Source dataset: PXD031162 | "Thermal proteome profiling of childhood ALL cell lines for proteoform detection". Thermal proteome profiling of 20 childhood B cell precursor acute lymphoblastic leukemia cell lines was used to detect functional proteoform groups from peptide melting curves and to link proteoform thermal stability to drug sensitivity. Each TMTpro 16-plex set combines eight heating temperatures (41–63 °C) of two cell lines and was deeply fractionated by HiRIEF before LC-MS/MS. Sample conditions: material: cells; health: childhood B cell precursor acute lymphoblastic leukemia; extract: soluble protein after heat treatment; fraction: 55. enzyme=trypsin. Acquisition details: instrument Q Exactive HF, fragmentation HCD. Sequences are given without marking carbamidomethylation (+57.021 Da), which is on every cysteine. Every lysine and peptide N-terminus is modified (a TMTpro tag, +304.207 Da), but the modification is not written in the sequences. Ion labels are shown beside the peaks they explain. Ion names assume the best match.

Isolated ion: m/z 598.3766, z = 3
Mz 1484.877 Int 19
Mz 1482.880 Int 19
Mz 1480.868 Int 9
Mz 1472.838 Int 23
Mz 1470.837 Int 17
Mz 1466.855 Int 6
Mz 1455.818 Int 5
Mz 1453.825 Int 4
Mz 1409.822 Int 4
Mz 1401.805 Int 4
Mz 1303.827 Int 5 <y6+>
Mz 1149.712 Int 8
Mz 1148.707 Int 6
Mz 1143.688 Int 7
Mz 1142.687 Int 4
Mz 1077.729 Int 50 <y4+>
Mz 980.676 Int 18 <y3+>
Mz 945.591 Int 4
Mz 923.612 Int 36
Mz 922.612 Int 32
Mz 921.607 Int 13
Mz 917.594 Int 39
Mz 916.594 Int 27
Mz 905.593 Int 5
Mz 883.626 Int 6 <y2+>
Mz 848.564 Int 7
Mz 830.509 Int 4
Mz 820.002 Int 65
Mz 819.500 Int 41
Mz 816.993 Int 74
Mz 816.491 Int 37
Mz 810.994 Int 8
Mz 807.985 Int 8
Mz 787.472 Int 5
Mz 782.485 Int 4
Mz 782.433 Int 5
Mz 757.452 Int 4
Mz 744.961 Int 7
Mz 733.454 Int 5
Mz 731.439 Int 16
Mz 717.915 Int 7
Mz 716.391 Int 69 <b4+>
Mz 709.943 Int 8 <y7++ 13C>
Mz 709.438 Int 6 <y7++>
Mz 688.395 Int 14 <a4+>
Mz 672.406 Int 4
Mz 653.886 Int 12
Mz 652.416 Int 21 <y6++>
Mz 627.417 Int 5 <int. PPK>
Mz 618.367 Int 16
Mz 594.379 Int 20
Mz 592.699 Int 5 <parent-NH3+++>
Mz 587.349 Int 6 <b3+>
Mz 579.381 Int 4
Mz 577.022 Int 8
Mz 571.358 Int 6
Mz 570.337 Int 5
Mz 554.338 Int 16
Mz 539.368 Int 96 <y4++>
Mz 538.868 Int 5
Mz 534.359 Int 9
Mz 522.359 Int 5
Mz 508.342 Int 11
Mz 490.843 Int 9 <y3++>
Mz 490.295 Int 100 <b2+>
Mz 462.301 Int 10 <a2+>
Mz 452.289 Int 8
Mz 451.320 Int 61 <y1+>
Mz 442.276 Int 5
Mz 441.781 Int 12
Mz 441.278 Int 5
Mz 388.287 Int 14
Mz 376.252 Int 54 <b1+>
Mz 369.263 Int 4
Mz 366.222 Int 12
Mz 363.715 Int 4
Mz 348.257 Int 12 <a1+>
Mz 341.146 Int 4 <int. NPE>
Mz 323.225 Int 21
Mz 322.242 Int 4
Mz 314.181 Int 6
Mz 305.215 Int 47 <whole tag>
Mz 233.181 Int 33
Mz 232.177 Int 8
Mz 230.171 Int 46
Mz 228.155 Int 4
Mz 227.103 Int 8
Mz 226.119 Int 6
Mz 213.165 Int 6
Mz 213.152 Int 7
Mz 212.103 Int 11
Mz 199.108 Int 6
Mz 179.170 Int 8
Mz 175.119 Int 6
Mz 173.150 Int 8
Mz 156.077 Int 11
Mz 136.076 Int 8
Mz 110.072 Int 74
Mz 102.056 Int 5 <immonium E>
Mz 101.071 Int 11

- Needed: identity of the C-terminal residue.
  K = lysine.

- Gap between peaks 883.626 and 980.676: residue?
  The gap is 97.050, which matches proline (P), residue mass 97.053.

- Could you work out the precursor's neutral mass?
  That works out to 1792.108 Da: (m/z − 1.00728) × 3.

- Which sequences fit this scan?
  {"ANPEPPKK": "high, 99%"}